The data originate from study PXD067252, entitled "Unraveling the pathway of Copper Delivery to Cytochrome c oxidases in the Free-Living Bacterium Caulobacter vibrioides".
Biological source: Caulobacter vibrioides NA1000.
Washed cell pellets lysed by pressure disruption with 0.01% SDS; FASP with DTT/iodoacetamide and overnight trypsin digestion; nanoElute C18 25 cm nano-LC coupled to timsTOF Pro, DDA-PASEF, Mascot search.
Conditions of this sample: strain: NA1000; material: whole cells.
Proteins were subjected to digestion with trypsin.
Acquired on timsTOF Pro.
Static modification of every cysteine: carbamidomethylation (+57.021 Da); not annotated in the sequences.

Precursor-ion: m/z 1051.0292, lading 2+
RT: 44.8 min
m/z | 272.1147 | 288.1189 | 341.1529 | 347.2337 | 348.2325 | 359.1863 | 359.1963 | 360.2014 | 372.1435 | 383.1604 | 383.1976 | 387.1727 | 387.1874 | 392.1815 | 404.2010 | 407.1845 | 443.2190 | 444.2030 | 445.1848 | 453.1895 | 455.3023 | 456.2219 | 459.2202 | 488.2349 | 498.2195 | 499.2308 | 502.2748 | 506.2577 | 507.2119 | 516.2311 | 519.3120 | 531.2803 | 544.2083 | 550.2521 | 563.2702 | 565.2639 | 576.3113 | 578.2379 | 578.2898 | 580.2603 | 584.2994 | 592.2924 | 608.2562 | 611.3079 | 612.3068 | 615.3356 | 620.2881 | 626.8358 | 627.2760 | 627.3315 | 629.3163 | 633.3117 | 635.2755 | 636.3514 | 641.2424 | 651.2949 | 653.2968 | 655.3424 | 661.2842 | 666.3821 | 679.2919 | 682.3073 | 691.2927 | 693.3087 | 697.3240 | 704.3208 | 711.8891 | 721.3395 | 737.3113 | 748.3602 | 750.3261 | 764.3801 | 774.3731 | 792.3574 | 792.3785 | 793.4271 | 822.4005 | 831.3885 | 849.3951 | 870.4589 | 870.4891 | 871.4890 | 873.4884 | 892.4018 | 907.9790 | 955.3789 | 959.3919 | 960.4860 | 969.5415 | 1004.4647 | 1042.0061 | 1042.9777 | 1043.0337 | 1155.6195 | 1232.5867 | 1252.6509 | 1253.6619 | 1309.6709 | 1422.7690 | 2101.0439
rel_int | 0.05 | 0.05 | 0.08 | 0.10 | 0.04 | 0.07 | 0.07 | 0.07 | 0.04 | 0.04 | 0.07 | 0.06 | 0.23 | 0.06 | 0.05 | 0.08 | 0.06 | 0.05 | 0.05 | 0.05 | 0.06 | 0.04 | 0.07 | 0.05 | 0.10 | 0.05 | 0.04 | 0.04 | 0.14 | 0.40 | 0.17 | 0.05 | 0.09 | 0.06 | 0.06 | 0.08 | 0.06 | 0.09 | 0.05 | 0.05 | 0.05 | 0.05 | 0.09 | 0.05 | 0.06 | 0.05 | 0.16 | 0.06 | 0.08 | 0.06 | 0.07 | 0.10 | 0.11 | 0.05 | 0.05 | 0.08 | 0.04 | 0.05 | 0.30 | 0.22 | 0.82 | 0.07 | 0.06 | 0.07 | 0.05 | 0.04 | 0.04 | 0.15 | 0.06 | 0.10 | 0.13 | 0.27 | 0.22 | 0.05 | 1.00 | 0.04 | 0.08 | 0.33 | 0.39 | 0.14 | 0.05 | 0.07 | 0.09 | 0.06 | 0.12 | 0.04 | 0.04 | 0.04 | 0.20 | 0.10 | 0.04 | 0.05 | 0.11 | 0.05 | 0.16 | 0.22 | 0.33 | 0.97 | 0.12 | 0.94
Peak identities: y3 at 347.2337, y5 at 519.3120, y6 at 666.3821, y8 at 870.4589, y9 at 969.5415, y11 at 1155.6195, y12 at 1252.6509, y12 2+ at 626.8358, y13 at 1309.6709, y13 2+ at 655.3424, y14 at 1422.7690, y14 2+ at 711.8891, y15 2+ at 793.4271, b3 at 288.1189, b4 at 387.1874, b5 at 516.2311, b6 at 679.2919, b7 at 792.3785, b8 at 849.3951, b5-H2O at 498.2195, b6-H2O at 661.2842, b7-H2O at 774.3731, b8-H2O at 831.3885, a5 at 488.2349, a6 at 651.2949, a7 at 764.3801, p-H2O 2+ at 1042.0061, p at 2101.0439, internal-VEY at 392.1815, internal-DVEY at 507.2119, y12 2+ M+1 at 627.3315
Ranking:
#1 ATDVEYLGPGEVGFFTASIK (99%)
PTMs: none; Molecular formula: C97H145N21O31; Theoretical neutral mass: 2100.0415 Da; Cleavages seen: 12 of 19; Protein: Elongation factor 4 (lepA, B8H2Z7); Protein positions: 249-268; Protein's organism: Caulobacter vibrioides; Precursor neutral mass: 2100.044 Da; Order not fixed by the main ion series: A1-D3, G10-E11, G13-F14, T16-A17, S18-K20